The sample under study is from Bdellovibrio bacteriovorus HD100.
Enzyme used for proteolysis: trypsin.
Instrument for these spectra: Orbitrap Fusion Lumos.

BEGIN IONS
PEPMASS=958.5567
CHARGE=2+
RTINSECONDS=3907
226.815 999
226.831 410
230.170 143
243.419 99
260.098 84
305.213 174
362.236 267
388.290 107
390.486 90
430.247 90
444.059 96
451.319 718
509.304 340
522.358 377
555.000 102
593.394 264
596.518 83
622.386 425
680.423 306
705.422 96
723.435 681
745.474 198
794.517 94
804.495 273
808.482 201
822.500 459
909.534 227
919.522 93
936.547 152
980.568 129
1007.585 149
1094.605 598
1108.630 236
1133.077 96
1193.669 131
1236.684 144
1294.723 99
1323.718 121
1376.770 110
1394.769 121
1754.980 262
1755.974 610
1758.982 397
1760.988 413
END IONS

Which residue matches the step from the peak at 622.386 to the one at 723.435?
The observed gap, 101.049, agrees with the residue mass of threonine (T), 101.048.

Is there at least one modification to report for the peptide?
Yes, the peptide bears a TMTpro tag on the N-terminus and a TMTpro tag on K13.

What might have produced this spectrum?
(tmtpro)-GFLTVSAQQSAAK(tmtpro)
Confidence: very strong, 99%

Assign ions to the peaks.
451.319: y1, 522.358: y2, 593.394: y3, 680.423: y4, 808.482: y5, 936.547: y6, 1007.585: y7, 1094.605: y8, 1193.669: y9, 1294.723: y10, 362.236: b1, 509.304: b2, 622.386: b3, 723.435: b4, 822.500: b5, 909.534: b6, 980.568: b7, 1108.630: b8, 1236.684: b9, 1323.718: b10, 1394.769: b11, 919.522: y6-NH3, 705.422: b4-H2O, 804.495: b5-H2O, 305.213: cleaved tag

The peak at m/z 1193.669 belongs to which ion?
Ion: y9. m/z: 1193.669. Corresponds to the last 9 residues (VSAQQSAAK), charge 1+.

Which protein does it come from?
DUF4097 domain-containing protein (Bd2093, Q6MLC0), residues 204 to 216.

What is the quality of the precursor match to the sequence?
Calc. m/z 958.5585, error -1.9 ppm.